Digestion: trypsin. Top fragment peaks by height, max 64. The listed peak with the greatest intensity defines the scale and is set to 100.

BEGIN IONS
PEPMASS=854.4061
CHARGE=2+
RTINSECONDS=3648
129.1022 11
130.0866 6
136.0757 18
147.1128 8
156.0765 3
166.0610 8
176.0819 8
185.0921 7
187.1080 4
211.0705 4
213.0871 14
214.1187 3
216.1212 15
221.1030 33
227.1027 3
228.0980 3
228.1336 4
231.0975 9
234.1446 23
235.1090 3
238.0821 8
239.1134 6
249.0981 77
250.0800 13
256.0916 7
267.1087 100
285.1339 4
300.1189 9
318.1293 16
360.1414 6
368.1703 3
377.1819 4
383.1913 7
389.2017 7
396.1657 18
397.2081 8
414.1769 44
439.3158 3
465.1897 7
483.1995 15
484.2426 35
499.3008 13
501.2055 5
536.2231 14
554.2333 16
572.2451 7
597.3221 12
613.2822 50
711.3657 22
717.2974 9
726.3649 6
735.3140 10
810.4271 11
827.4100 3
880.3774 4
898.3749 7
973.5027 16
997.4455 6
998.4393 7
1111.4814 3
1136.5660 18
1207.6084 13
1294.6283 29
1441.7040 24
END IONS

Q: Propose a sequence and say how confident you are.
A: EHFSAYYVNISYSK (confident, 99%)

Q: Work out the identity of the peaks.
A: 129.1022 y1-H2O | 130.0866 y1-NH3 | 136.0757 imm. Y | 147.1128 y1 | 214.1187 int. VN | 228.1336 int. NI | 234.1446 y2 | 235.1090 int. FS | 239.1134 a2 | 249.0981 b2-H2O | 267.1087 b2 | 285.1339 int. HF | 377.1819 int. YVN | 396.1657 b3-H2O | 397.2081 y3 | 414.1769 b3 | 483.1995 b4-H2O | 484.2426 y4 | 501.2055 b4 | 554.2333 b5-H2O | 572.2451 b5 | 597.3221 y5 | 711.3657 y6 | 717.2974 b6-H2O | 735.3140 b6 | 810.4271 y7 | 880.3774 b7-H2O | 898.3749 b7 | 973.5027 y8 | 997.4455 b8 | 1111.4814 b9 | 1136.5660 y9 | 1207.6084 y10 | 1294.6283 y11 | 1441.7040 y12